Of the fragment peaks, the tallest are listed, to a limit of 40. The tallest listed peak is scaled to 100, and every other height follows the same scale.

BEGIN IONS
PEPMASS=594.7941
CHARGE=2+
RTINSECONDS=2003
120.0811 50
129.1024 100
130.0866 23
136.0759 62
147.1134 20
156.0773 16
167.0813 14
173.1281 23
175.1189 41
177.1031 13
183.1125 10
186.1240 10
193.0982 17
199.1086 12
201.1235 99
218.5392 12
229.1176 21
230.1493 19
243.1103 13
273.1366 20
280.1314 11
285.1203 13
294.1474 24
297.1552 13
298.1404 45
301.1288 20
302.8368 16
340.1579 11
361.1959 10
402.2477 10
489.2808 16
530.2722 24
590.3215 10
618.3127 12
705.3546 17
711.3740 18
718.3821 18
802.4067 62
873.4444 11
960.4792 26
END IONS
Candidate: DLSAPSESINR - 99%
Calculated monoisotopic mass: 1187.5782 Da; Precursor mass error: -3.9 ppm; Backbone bonds with an ion: 8 of 10; Precursor neutral mass: 1187.574 Da; Peptide ends: one end was not made by the enzyme; Residues the ladder does not order: D1-L2, I9-N10
Matched peaks:
- y1+, 175.1189
- a2+, 201.1235
- b2+, 229.1176
- b3-H2O+, 298.1404
- y3+, 402.2477
- y4+, 489.2808
- y5+, 618.3127
- y6+, 705.3546
- y7+, 802.4067
- y8+, 873.4444
- y9+, 960.4792

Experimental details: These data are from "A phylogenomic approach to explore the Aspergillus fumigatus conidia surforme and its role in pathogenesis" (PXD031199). Conditions of this sample: material: conidial surface peptides (trypsin shaving); medium: potato dextrose agar. The peptides result from digestion with trypsin. What were the spectra measured on? Q Exactive HF.